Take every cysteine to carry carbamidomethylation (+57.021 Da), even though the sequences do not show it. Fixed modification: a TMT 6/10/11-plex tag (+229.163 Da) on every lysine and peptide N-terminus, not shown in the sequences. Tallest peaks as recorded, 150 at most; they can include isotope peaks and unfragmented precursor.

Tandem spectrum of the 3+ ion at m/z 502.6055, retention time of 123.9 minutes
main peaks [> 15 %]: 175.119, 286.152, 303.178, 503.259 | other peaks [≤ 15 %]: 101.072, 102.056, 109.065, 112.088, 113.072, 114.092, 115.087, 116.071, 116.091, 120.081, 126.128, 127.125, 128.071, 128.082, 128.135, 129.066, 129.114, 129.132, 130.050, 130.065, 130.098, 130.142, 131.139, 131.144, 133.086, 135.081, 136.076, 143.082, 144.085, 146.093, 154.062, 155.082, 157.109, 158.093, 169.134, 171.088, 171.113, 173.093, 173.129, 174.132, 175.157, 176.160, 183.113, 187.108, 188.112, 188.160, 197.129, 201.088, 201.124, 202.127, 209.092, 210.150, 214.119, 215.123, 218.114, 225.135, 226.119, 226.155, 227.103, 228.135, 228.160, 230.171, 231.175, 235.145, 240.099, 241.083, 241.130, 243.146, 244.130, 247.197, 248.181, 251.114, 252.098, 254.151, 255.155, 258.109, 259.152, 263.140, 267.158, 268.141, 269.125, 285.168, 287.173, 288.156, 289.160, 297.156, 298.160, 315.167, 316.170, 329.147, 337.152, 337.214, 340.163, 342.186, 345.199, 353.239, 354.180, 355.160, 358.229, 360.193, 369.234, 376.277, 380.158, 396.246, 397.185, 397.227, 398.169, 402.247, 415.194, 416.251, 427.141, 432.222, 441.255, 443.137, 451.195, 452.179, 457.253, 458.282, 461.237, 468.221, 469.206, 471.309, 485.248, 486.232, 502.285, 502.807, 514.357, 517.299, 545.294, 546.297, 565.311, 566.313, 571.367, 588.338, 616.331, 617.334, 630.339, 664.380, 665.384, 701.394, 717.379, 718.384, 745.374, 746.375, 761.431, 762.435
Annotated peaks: y1 +R 175.119; y2 +Q 303.178; y3 +V 402.247; y4 +Y 565.311; y5 +V 664.380; y6 +P 761.431; b1 +W 416.251; b2 +E 545.294; b3 +A 616.331; b4 +E 745.374; y1-H2O 157.109; y1-NH3 158.093; y2-H2O 285.168; y2-NH3 286.152; a2 517.299; a3 588.338; a4 717.379; PV-CO internal 169.134; EA-CO internal 173.093; PV internal 197.129; EA internal 201.088; EP-H2O internal 209.092; EP internal 227.103; VQ internal 228.135; VY-CO internal 235.145; VY internal 263.140; PVY internal 360.193; Imm-Q 101.072; Imm-E 102.056; Imm-R-NH3 112.088; Imm-R 129.114; Imm-Y 136.076; cleaved tag 230.171; reporter 126.128; reporter 127.125; reporter 128.135; reporter 129.132; reporter 130.142; reporter 131.139; reporter 131.144; cleaved tag 13C 231.175; b2 13C 546.297; y4 13C 566.313; b3 13C 617.334; y5 13C 665.384; a4 13C 718.384; b4 13C 746.375; y6 13C 762.435
Peptide matches: {"WEAEPVYVQR": "99%"}
Mods: only the fixed ones | Theoretical neutral mass: 1504.7877 Da | Precursor error: +4.6 ppm | Intensity explained: 49% | Cleavages seen: 9 of 9 | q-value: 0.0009 | Measured neutral mass: 1504.795 Da | Order not fixed by the main ion series: none

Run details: The sample was digested using trypsin. Recorded on Q Exactive HF.